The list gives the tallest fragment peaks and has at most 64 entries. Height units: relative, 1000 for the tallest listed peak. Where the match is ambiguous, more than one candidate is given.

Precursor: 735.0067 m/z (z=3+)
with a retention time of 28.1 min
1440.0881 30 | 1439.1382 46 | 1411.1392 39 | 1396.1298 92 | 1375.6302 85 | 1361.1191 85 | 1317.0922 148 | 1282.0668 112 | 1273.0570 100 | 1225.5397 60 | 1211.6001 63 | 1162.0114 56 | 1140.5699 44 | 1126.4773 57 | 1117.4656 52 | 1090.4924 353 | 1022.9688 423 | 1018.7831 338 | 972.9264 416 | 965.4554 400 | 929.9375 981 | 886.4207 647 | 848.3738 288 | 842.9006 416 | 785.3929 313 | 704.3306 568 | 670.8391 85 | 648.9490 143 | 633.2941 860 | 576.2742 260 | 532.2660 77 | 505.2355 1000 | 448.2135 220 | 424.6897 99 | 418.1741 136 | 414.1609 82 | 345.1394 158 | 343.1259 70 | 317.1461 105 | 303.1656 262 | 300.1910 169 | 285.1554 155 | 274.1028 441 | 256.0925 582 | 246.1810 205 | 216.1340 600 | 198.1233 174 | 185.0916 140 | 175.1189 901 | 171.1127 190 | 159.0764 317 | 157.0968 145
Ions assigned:
* 159.0764 = b(2)
* 246.1810 = y(2)
* 256.0925 = b(3)-H2O
* 274.1028 = b(3)
* 285.1554 = internal AVN
* 317.1461 = a(4)
* 345.1394 = b(4)
* 414.1609 = b(5)-H2O
* 670.8391 = y(12)++
* 785.3929 = y(14)++
* 842.9006 = y(15)++
* 886.4207 = y(16)++
* 929.9375 = y(17)++
* 965.4554 = y(18)++
* 1022.9688 = y(19)++
First choice: GTDASSDTQEAVNRHGAMEVK
Reliability: fairly confident, 90%
Molecular formula: C87H143N29O36S
Theoretical neutral mass: 2201.9971 Da
Share of listed intensity explained: 39%
Bond coverage: 8 of 20
Source protein: DNA-directed RNA polymerase I subunit RPA34 (Polr1g, Q76KJ5)
Position in protein: 182-202
Taxon: Mus musculus
Precursor neutral mass: 2201.998 Da
Order not shown by the fragments: G1-T2, T8-Q9, E10-E19, V20-K21

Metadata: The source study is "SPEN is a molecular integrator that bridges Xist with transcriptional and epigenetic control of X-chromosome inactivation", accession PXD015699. The sample material stems from Mus musculus. Sample details: material: nuclear extract; extract: GFP-trap immunoprecipitate. The proteins had been digested by trypsin. MS2 spectra: HCD, acquired on Q Exactive HF-X.